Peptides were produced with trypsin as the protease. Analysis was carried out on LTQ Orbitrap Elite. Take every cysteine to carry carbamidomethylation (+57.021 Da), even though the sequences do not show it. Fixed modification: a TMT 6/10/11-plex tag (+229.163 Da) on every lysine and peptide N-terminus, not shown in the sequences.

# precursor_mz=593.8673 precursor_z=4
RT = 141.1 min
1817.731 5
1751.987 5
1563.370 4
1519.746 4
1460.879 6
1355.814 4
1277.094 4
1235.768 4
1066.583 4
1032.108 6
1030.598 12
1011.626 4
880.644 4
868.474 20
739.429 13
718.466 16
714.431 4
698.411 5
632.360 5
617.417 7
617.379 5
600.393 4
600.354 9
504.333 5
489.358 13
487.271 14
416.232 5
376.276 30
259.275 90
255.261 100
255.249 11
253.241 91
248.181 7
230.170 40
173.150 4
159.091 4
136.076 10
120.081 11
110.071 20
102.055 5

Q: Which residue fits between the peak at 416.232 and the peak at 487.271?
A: The residue mass of alanine (A) is 71.037, which matches the gap of 71.039.

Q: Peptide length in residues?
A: Its length is 15 residues.

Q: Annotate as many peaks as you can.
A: 102.06: imm(E), 230.17: whole tag, 376.28: y1, 416.23: b2, 487.27: b3, 489.36: y2, 600.35: b4, 600.39: y3-NH3, 617.42: y3, 718.47: y4, 739.43: b5-NH3, 868.47: b6-NH3

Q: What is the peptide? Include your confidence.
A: EGALREVAELKTQLK
Estimated probability: 99%
Also possible: none

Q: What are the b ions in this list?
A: b2, b3 and b4.

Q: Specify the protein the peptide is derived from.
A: Rootletin (MGAL_10B030738, A0A8B6DTX0), residues 1189 to 1203.

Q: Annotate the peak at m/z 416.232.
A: The ion b2 accounts for m/z 416.232: the first 2 residues (EG), charge 1+.

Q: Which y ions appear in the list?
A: y1, y2, y3 and y4.